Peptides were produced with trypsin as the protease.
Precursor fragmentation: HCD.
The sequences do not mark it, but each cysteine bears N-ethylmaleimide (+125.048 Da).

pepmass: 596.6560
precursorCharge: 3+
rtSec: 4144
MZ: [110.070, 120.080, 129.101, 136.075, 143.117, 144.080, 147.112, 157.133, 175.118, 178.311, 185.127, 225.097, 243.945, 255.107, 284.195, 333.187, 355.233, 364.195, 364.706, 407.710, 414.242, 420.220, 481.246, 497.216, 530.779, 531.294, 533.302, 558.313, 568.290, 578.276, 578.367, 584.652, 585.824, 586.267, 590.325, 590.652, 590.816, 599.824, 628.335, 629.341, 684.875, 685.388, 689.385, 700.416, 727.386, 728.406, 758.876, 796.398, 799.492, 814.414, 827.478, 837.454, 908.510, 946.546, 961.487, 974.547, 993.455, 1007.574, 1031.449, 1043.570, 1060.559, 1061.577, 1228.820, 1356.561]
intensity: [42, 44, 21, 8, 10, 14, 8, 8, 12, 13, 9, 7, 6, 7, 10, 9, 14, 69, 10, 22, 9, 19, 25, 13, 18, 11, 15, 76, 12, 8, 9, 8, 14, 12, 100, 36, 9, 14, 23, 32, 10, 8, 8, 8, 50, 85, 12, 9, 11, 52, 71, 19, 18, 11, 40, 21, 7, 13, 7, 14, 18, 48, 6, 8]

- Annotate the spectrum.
  imm. H 110.070, imm. F 120.080, y1 175.118, internal SH 225.097, b2-17 255.107, y3 333.187, y7^2 364.195, b6^2 364.706, y8^2 407.710, b7^2 414.242, y4 420.220, y9^2 481.246, y10^2 530.779, b9^2 531.294, y5 533.302, y15^3 558.313, y6 590.325, prec-18^3 590.652, b10-18^2 590.816, b10^2 599.824, b11^2 628.335, b5 629.341, b12^2 684.875, y13^2 685.388, a6 700.416, y7 727.386, b6 728.406, y8-18 796.398, y8 814.414, b7 827.478, a8 946.546, y9 961.487, b8 974.547, b9-18 1043.570, y10 1060.559, b9 1061.577

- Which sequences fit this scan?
  DRFPLVVFSHGLSGTR [99%]